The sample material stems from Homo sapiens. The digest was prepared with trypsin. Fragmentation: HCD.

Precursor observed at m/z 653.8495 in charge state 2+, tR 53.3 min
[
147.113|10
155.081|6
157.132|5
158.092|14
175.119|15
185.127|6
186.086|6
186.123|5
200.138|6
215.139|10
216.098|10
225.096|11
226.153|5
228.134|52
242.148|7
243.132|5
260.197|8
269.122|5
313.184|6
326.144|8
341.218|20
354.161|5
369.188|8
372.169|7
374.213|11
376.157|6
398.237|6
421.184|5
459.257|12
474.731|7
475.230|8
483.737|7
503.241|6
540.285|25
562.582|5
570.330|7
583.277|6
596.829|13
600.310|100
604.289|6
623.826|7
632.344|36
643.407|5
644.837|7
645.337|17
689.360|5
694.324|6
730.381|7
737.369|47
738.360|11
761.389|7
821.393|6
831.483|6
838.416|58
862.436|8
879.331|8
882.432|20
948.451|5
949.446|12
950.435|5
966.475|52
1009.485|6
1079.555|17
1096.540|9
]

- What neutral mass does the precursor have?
  (m/z − 1.00728) × 2 = 1305.684 Da.

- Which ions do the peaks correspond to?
  y1-NH3+ = 158.092, y1+ = 175.119, a2+ = 200.138, b2+ = 228.134, LQ internal = 242.148, b3+ = 341.218, y6++ = 369.188, y3+ = 374.213, y8-H2O++ = 474.731, y8-NH3++ = 475.230, y8++ = 483.737, y9++ = 540.285, b5+ = 570.330, y5-NH3+ = 583.277, y10++ = 596.829, y5+ = 600.310, precursor-H2O++ = 644.837, precursor-NH3++ = 645.337, y6+ = 737.369, y7-NH3+ = 821.393, y7+ = 838.416, y8-NH3+ = 949.446, y8+ = 966.475, y9+ = 1079.555

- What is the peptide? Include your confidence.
  #1 [+43.0058]-ALLQTHPEAQR (99%)